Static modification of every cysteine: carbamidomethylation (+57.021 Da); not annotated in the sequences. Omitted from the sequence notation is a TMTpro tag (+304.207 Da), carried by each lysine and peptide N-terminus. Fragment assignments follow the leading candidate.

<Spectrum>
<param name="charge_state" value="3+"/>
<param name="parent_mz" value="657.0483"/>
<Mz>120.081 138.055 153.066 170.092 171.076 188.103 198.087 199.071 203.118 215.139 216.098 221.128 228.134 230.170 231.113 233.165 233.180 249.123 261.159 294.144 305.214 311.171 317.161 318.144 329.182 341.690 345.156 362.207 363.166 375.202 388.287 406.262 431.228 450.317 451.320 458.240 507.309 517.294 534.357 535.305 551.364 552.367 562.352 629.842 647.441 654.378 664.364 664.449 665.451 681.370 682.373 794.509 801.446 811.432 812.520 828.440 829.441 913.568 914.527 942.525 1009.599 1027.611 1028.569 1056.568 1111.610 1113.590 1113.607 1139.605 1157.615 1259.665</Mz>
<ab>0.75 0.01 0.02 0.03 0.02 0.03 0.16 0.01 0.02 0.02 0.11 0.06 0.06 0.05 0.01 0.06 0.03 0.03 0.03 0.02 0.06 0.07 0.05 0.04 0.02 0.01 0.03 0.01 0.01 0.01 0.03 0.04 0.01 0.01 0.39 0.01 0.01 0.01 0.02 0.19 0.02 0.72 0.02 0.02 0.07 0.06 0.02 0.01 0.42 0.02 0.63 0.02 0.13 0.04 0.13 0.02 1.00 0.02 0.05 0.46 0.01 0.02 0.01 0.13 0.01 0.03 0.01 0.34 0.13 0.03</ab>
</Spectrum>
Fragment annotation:
451.320 y1 +K
552.367 y2 +T
665.451 y3 +L
812.520 y4 +F
913.568 y5 +T
1027.611 y6 +N
406.262 b1 +T
535.305 b2 +E
682.373 b3 +F
829.441 b4 +F
942.525 b5 +L
1056.568 b6 +N
1157.615 b7 +T
534.357 y2-H2O
647.441 y3-H2O
794.509 y4-H2O
1009.599 y6-H2O
517.294 b2-H2O
664.364 b3-H2O
811.432 b4-H2O
1139.605 b7-H2O
507.309 a2
654.378 a3
801.446 a4
914.527 a5
1028.569 a6
188.103 NT-CO internal
198.087 NT-H2O internal
215.139 LT internal
216.098 NT internal
221.128 TF-CO internal
228.134 LN internal
231.113 TF-H2O internal
233.165 FL-CO internal
249.123 TF internal
261.159 FL internal
311.171 LNT-H2O internal
329.182 LNT internal
345.156 NTF-H2O internal
362.207 TFL internal
363.166 NTF internal
375.202 FLN internal
120.081 F immonium
305.214 cleaved tag
Best match: TEFFLNTFLTK (99%)
Mods: only the fixed ones
Molecular formula: C82[13C]14H147N15[15N]4O24
Calculated monoisotopic mass: 1968.1217 Da
Bonds covered: 10 of 10
Protein: Collagen alpha-3(VI) chain isoform X1 (COL6A3, A0A9F5IM57)
Residues: 690-700
Taxon: Python bivittatus
Observed mass: 1968.123 Da
Order not shown by the fragments: none

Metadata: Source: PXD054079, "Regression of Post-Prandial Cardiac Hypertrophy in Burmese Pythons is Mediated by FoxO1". Sampled organism(s): Python bivittatus. The sample: material: heart ventricle tissue; mixed: pooled feeding timepoints (TMT multiplex). Protease used: trypsin. Data acquired on Q Exactive HF-X. Peaks come from MaxQuant's processed lists, in which most multiply charged fragments are given as 1+.